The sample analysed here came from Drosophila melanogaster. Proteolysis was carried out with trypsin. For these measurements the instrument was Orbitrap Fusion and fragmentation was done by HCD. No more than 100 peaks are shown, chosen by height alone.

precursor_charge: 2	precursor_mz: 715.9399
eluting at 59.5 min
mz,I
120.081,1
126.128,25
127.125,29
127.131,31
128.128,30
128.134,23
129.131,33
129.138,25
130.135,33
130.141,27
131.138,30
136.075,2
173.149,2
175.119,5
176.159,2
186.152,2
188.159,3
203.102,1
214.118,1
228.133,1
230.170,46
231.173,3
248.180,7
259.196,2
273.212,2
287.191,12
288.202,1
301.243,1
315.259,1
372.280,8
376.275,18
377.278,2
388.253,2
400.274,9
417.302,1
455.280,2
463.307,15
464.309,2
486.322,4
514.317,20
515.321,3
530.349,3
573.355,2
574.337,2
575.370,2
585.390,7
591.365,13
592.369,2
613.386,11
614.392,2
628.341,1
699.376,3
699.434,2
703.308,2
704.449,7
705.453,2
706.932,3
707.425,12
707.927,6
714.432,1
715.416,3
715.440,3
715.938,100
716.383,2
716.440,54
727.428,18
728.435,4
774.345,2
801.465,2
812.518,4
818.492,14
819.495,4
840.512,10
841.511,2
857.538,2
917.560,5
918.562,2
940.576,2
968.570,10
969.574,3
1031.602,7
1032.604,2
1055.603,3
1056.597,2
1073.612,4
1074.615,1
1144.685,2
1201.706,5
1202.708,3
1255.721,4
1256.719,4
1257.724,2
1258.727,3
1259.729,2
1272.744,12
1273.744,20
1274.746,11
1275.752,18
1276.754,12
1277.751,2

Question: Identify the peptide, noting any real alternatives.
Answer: [+229.1629]-GLNVNLQSK[+229.1629] (confidence 0.99)

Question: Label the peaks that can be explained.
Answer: 126.128 tag reporter | 127.125 tag reporter | 127.131 tag reporter | 128.128 tag reporter | 128.134 tag reporter | 129.131 tag reporter | 129.138 tag reporter | 130.135 tag reporter | 130.141 tag reporter | 131.138 tag reporter | 214.118 internal-NV | 228.133 internal-LN | 230.170 intact tag | 231.173 intact tag M+1 | 259.196 a1 | 287.191 b1 | 372.280 a2 | 376.275 y1 | 377.278 y1 M+1 | 400.274 b2 | 463.307 y2 | 464.309 y2 M+1 | 486.322 a3 | 514.317 b3 | 515.321 b3 M+1 | 573.355 y3-18 | 574.337 y3-17 | 585.390 a4 | 591.365 y3 | 592.369 y3 M+1 | 613.386 b4 | 614.392 b4 M+1 | 699.434 a5 | 704.449 y4 | 705.453 y4 M+1 | 706.932 precursor-18^2 | 707.425 precursor-17^2 | 707.927 precursor-17^2 M+1 | 715.938 precursor^2 | 716.440 precursor^2 M+1 | 727.428 b5 | 728.435 b5 M+1 | 801.465 y5-17 | 812.518 a6 | 818.492 y5 | 819.495 y5 M+1 | 840.512 b6 | 841.511 b6 M+1 | 917.560 y6 | 918.562 y6 M+1 | 940.576 a7 | 968.570 b7 | 969.574 b7 M+1 | 1031.602 y7 | 1032.604 y7 M+1 | 1055.603 b8 | 1056.597 b8 M+1 | 1144.685 y8

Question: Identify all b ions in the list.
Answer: b1, b2, b3, b4, b5, b6, b7 and b8.